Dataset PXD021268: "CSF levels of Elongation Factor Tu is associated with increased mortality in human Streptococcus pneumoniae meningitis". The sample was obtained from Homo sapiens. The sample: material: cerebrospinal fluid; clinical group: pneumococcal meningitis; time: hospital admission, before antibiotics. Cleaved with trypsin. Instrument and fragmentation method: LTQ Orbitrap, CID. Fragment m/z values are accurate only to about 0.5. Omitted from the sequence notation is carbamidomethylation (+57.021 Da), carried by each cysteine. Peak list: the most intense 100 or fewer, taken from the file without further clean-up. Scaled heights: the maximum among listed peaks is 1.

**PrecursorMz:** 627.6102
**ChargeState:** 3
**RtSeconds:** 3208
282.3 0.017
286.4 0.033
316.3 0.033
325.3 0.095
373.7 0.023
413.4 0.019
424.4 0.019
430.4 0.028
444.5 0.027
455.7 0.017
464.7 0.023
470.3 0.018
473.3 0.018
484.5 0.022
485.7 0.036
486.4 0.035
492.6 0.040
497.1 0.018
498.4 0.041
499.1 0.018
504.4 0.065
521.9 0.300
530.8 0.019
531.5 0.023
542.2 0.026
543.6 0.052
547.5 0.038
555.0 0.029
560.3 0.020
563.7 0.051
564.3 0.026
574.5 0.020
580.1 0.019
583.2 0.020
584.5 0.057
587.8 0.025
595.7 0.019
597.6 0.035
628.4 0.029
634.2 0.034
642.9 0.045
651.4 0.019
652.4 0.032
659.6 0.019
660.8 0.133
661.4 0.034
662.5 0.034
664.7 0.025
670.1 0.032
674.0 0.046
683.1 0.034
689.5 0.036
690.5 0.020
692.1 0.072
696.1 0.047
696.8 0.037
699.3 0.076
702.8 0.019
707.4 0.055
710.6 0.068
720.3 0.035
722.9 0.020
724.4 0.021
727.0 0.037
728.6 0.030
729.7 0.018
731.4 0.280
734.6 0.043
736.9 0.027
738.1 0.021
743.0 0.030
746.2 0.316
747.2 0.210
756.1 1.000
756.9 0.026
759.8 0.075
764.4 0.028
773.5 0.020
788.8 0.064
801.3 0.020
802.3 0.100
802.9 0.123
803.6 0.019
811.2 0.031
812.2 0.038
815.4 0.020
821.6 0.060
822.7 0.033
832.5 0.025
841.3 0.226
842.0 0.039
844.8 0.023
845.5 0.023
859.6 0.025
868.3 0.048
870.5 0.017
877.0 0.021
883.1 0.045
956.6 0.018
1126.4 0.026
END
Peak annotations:
- b11-H2O++, 660.8
- b13-H2O++, 746.2
- y12++, 756.1
- b14-H2O++, 802.3
- y14++, 841.3
Peptide: EAGIPEFYDYDVALIK with a calcium ion in place of two protons (+37.947 Da) (unlocalised) (prob. 90%)
From protein: Complement factor B (CFB, P00751)
Taxon: Homo sapiens
Observed mass: 1879.809 Da